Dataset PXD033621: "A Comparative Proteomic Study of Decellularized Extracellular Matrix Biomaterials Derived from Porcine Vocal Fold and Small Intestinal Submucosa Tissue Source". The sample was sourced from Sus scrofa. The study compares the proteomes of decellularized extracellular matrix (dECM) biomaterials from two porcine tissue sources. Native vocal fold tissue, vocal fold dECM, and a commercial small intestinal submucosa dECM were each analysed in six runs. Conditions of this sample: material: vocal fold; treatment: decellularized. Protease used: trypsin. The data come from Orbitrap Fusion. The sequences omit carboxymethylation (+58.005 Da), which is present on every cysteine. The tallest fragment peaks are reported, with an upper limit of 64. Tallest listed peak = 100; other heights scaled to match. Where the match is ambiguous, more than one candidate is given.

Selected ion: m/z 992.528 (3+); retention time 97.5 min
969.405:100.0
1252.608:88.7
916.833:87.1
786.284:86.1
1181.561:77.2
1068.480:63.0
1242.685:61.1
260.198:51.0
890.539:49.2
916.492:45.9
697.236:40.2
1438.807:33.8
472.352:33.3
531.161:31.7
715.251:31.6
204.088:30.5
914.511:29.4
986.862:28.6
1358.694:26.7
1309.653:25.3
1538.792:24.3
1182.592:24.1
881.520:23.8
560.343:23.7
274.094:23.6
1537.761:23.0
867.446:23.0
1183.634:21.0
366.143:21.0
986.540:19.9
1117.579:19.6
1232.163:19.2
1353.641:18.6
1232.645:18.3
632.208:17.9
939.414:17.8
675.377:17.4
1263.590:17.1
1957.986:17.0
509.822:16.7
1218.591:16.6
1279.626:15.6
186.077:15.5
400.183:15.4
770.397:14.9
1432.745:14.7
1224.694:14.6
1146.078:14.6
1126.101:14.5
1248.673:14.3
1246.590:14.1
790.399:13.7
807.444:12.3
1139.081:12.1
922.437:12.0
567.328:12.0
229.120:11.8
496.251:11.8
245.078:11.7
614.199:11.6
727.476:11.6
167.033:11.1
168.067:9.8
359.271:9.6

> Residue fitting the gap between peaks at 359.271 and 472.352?
The observed gap, 113.081, agrees with the residue mass of leucine or isoleucine (L/I), 113.084.

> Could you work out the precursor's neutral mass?
M = (m/z − 1.00728) × 3 = 2974.562 Da.

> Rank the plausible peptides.
1) IDGNLVIRPYTPVSSDDDKGFVDLVIK: 99%

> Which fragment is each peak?
y2 +IK at 260.198, y3 +V at 359.271, y4 +L at 472.352, y8 at 890.539, y9++ +K at 509.822, y10++ +D at 567.328, y11 +D at 1248.673, y14 +SSD at 1537.761, y16++ +PV at 867.446, y20++ at 1126.101, y22++ +VI at 1232.163, y25+++ +GNL at 916.492, b2 +ID at 229.120, b4 +GN at 400.183, b8 at 881.520, b11 +PYT at 1242.685, b13 +PV at 1438.807, b18 at 1957.986, b23++ at 1252.608, b25++ +LV at 1358.694, y13-H2O at 1432.745, y20-NH3++ at 1117.579, b11-H2O at 1224.694, precursor-H2O+++ at 986.540, precursor-NH3+++ at 986.862, y25+++ isotope at 916.833